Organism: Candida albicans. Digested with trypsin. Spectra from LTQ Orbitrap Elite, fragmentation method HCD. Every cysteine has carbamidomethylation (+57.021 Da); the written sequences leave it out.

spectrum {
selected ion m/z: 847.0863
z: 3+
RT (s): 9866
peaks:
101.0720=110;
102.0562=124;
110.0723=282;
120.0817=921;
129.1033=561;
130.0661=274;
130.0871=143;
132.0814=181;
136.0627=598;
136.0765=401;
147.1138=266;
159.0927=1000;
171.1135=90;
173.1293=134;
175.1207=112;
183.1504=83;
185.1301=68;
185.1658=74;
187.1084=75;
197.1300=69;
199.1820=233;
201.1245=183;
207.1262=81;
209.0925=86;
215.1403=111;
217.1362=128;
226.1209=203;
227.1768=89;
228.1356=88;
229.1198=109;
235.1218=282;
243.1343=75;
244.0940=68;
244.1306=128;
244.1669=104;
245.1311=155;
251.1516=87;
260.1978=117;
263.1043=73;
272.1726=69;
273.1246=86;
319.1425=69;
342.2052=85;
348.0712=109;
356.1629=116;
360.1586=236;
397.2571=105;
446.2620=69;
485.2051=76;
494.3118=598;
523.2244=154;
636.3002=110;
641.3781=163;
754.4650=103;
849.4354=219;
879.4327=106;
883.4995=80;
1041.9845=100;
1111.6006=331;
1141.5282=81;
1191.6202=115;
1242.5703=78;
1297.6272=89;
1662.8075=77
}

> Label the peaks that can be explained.
y1 +K: 147.11
y2 +L: 260.20
y3 +H: 397.26
y4 +P: 494.31
y5 +F: 641.38
y6 +L: 754.47
y7 +E: 883.50
y10 +GGN: 1111.60
b2 +DK: 244.13
b7: 879.43
b9 +FD: 1141.53
b10 +T: 1242.57
y1-H2O: 129.10
y1-NH3: 130.09
b2-H2O: 226.12
int. PH-CO: 207.13
int. EL-CO: 215.14
int. PF-CO: 217.14
int. PH: 235.12
int. EL: 243.13
int. NE: 244.09
int. PF: 245.13
int. HL: 251.15
int. FD: 263.10
int. PFD: 360.16
int. PFDY: 523.22
immonium E: 102.06
immonium H: 110.07
immonium F: 120.08
immonium Y: 136.08
immonium W: 159.09

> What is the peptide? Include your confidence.
DKPFDYIFDTWGGNELFPHLK, almost certain, 99%

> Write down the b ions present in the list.
b2, b7, b9 and b10.

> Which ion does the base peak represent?
Ion immonium W is the peak at m/z 159.0927: the immonium ion of tryptophan.

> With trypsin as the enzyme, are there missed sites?
No site was missed.

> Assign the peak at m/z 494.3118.
The identity of the m/z 494.3118 peak is y4: the last 4 residues (PHLK), charge 1+.